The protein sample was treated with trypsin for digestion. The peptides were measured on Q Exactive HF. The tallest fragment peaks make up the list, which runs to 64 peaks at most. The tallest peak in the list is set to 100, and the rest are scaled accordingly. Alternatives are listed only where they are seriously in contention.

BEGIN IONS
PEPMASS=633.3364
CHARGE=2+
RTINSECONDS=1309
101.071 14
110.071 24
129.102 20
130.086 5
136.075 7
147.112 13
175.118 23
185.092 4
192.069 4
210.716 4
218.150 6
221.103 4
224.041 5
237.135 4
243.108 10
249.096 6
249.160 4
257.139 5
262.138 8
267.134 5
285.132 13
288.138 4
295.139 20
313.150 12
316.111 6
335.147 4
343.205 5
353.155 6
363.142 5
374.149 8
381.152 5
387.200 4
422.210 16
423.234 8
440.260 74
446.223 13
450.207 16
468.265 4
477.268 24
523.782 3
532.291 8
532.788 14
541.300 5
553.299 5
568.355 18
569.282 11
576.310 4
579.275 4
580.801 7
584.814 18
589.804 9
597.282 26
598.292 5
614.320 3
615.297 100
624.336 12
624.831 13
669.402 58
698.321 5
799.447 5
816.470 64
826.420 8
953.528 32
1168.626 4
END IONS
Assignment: PSQHFTKPPAR 90%
Molecular formula: C57H88N18O15
Theoretical neutral mass: 1264.6677 Da
Mass error: -7.4 ppm
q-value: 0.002
Peptide ends: one end was not made by the enzyme
What each peak is: y1 (175.118), y3 (343.205), y4 (440.260), y5 (568.355), y6 (669.402), y7 (816.470), y8 (953.528), y8++ (477.268), y9++ (541.300), y10 (1168.626), y10++ (584.814), b2 (185.092), b3 (313.150), b4 (450.207), b5 (597.282), b6 (698.321), b7 (826.420), y4-NH3 (423.234), y7-NH3 (799.447), y8-H2O++ (468.265), y9-H2O++ (532.291), y9-NH3++ (532.788), b3-H2O (295.139), a4 (422.210), a5 (569.282), parent-H2O++ (624.336), parent-NH3++ (624.831), internal HF-CO (257.139), internal HF (285.132), internal SQH-H2O (335.147), internal SQH (353.155), imm(Q) (101.071), imm(H) (110.071)